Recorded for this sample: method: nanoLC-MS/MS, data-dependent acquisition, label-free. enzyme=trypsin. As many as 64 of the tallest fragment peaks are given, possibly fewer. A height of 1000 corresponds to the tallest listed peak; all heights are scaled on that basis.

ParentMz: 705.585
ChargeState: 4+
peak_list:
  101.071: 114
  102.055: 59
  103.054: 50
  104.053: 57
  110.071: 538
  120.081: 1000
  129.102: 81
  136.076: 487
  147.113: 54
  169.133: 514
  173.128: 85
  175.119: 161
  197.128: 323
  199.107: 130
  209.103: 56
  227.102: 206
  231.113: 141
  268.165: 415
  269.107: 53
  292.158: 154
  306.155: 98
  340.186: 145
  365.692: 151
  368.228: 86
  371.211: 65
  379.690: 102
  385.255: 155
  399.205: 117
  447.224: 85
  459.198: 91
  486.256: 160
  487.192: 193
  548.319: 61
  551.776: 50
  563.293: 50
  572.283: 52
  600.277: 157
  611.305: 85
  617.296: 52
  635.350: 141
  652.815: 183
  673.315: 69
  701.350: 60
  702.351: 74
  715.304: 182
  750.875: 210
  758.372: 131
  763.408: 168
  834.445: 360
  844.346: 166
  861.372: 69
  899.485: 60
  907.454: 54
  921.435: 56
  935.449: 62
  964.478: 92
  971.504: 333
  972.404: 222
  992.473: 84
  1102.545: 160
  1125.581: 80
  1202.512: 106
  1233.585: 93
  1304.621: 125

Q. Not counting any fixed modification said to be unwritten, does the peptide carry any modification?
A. No, there is none to report.

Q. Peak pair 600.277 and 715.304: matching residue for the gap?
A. That is a gap of 115.027, so it matches aspartate (D) (residue mass 115.027).

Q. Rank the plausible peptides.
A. DSFHLDEQFTVPVAMMHAQSYPLR
Match confidence: 0.99

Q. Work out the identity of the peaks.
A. 101.07 [imm(Q)], 102.06 [imm(E)], 104.05 [imm(M)], 110.07 [imm(H)], 120.08 [imm(F)], 136.08 [imm(Y)], 169.13 [internal-VP-28], 175.12 [y1], 197.13 [internal-VP], 209.10 [internal-HA], 268.17 [internal-PVA], 269.11 [internal-MH], 368.23 [y3-17], 385.26 [y3], 399.21 [internal-PVAM], 459.20 [a4], 486.26 [y8^2], 487.19 [b4], 548.32 [y4], 551.78 [y9^2], 572.28 [a5], 600.28 [b5], 617.30 [y10^2], 635.35 [y5], 652.82 [y11^2], 702.35 [y12^2], 715.30 [b6], 750.88 [y13^2], 763.41 [y6], 834.45 [y7], 844.35 [b7], 971.50 [y8], 972.40 [b8], 1102.55 [y9], 1202.51 [b10-18], 1233.59 [y10], 1304.62 [y11]

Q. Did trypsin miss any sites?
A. No site was missed.